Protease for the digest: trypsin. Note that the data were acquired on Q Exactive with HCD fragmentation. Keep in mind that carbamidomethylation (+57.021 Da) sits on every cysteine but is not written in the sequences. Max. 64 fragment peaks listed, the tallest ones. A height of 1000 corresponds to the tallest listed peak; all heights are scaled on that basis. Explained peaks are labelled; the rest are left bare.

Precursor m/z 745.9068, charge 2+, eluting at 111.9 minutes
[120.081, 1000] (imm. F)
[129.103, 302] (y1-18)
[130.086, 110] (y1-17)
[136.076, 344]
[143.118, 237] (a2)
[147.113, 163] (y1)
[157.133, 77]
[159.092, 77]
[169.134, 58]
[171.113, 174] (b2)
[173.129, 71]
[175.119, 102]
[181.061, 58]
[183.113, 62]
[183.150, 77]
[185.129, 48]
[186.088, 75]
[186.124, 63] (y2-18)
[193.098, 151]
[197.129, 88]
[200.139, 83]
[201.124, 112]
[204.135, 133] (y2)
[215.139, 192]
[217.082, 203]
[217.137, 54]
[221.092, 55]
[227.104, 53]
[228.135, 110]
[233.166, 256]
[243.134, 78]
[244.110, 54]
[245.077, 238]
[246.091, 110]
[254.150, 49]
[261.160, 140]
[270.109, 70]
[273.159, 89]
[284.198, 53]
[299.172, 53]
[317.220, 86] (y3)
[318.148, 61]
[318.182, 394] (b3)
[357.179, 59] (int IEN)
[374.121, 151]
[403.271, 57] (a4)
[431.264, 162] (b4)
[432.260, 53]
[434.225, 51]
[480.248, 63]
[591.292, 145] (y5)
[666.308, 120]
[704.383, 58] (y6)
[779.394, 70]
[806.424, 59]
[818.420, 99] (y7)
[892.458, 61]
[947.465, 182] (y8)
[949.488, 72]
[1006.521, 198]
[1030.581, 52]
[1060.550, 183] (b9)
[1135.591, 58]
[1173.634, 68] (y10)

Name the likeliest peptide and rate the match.
GIFIIENLCNLGK
Estimated probability: 0.99

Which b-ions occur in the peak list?
b2, b3, b4 and b9.